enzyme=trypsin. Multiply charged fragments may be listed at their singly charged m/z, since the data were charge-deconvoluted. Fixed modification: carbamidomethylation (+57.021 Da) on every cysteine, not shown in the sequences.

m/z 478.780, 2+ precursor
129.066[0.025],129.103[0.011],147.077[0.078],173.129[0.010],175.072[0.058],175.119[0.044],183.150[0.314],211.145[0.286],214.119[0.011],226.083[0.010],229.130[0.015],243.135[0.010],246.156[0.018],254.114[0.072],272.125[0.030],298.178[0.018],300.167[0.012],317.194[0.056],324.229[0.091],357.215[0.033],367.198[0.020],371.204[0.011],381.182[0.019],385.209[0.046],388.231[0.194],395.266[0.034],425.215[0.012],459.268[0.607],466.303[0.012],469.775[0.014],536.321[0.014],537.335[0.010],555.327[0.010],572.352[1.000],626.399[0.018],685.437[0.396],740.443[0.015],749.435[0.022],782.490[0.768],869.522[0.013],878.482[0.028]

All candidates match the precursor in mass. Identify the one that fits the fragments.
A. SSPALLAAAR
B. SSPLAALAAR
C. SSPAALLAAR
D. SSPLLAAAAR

(D)
Matched b and y ions per candidate: 9 for A, 10 for B, 8 for C and 12 for D.

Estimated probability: 0.99
Peak identities:
- y6, 572.35
- y8, 782.49
- y5, 459.27
- y7, 685.44
- int(PL-CO), 183.15
- int(PL), 211.15
- y4, 388.23
- int(PLL), 324.23
- a2, 147.08
- b3-H2O, 254.11
- b2, 175.07
- y3, 317.19
- b4, 385.21
- y1, 175.12
- int(PLLA), 395.27
- a4, 357.22
- b3, 272.13
- b4-H2O, 367.20
- int(SPL), 298.18
- y2, 246.16
- y2-NH3, 229.13
- precursor-H2O 2+, 469.78
- y9, 869.52
- int(PLLAA), 466.30
- y3-NH3, 300.17
- int(AAA), 214.12
- y4-NH3, 371.20
- y6-NH3, 555.33